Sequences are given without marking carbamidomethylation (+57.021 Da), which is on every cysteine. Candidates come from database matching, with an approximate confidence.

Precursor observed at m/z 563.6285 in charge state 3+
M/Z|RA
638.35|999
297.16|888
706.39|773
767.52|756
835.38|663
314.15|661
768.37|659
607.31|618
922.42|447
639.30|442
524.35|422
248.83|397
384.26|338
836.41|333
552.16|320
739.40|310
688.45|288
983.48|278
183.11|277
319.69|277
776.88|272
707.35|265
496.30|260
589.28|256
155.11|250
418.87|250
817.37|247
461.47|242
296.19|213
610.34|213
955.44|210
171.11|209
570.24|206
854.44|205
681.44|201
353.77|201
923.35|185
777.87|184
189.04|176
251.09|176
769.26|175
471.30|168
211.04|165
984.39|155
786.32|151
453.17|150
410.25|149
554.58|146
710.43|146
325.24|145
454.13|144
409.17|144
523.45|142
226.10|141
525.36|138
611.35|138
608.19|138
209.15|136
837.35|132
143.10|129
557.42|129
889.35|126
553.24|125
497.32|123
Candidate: FR[Label:13C(6)15N(4)]PLNESEVNR[Label:13C(6)15N(4)]GDK[Label:13C(6)15N(2)] (confident, 99%)
Elemental formula: C52[13C]18H113N13[15N]10O24; Matched intensity: 60%; Backbone bonds with an ion: 9 of 13; Protein: Kinesin-1 heavy chain (KIF5B, P33176); Location: 15-28; Organism: Homo sapiens; Residues whose order the peaks leave open: F1-R2, P3-L4, N10-G12
Explained peaks: 155.11 y1 | 607.31 y5 | 706.39 y6 | 353.77 y6²⁺ | 835.38 y7 | 922.42 y8 | 314.15 b2 | 524.35 b4 | 638.35 b5 | 319.69 b5²⁺ | 384.26 b6²⁺ | 854.44 b7 | 983.48 b8 | 710.43 b12²⁺ | 589.28 y5-H2O | 296.19 b2-H2O | 297.16 b2-NH3 | 496.30 a4 | 610.34 a5 | 688.45 y12²⁺ or y6-H2O | 767.52 b6 or b13²⁺ | 525.36 b4+i | 608.19 y5+i | 639.30 b5+i | 707.35 y6+i | 836.41 y7+i | 923.35 y8+i | 984.39 b8+i

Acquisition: Taxon: Homo sapiens. Measurements were performed with Orbitrap Fusion as the instrument. Low-resolution MS/MS; allow 0.5 m/z on fragment masses.